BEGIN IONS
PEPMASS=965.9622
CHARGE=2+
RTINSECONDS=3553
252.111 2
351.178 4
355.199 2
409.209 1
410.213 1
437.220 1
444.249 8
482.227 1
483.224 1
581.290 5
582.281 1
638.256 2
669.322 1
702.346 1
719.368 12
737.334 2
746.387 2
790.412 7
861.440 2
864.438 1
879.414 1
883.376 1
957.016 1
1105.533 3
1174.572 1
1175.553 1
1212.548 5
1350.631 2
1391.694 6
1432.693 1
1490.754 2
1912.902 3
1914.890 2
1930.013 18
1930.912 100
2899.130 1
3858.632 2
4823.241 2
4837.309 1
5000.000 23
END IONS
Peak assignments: 409.21 -> y3 +FDK, 719.37 -> y6 +PNV, 790.41 -> y7 +A, 861.44 -> y8 +A, 1350.63 -> y12, 252.11 -> b2 +HN, 351.18 -> b3 +V, 482.23 -> b4 +M, 581.29 -> b5 +V, 1212.55 -> b11, 702.35 -> y6-NH3, 1432.69 -> y13-NH3, 737.33 -> b7-H2O, 1930.91 -> p
Likeliest peptide: HNVMVSSEWAAPNVFDK
Confidence in the match: 99%
Modified residues: none; Elemental formula: C86H127N23O26S; Explained intensity: 62%; Backbone bonds with an ion: 8 of 16; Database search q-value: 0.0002; Precursor neutral mass: 1929.910 Da; Order not shown by the fragments: H1-N2, S6-W9, P12-V14, F15-K17

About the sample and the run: Sample species: Adineta vaga. Recorded for this sample: material: whole animal soluble protein extract. The sample was digested using trypsin. The experiment used timsTOF Pro as its mass spectrometer.